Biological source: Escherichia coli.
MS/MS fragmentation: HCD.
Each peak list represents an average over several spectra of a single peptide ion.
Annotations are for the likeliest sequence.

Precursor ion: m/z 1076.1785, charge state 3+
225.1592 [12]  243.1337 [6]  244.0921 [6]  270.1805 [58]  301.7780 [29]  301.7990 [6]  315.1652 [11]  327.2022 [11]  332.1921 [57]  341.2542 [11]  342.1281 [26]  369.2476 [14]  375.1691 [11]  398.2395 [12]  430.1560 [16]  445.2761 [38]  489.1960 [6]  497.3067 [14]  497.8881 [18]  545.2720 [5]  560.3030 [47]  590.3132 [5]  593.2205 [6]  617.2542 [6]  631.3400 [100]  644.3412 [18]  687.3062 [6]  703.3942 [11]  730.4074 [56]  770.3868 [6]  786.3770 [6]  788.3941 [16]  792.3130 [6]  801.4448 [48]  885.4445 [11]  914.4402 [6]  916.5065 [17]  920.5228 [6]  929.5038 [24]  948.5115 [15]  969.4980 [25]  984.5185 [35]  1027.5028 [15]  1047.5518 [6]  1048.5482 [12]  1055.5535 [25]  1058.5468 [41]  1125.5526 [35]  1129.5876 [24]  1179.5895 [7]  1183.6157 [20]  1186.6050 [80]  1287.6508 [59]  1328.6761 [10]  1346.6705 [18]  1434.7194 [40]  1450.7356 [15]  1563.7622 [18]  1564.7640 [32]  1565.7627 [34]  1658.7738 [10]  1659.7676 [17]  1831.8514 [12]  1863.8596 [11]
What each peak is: y6 631.3400, y12 1186.6050, y13 1287.6508, y3 332.1921, y7 730.4074, y8 801.4448, y5 560.3030, y10 1058.5468, y14 1434.7194, y4 445.2761, y15 iso2 1565.7627, y15 iso1 1564.7640, y9 929.5038, y11 1129.5876, y15 1563.7622, int GDQE 430.1560, y18 1863.8596, y3-17 315.1652, b4 327.2022, int DQ 244.0921
Candidate peptides: {"VVGAMS(+203.08)GPVAQYGDQEFTGAEQAVADINAK": 0.99}
Modified residues: an N-acetylhexosamine on S6; Chemical formula: C138H216N36O51S; Matched intensity: 54%; Protein: Leu/Ile/Val-binding protein (livJ, P0AD96); Order taken from the database: V1-A4, M5-Y12, G13-Q15, N28-K30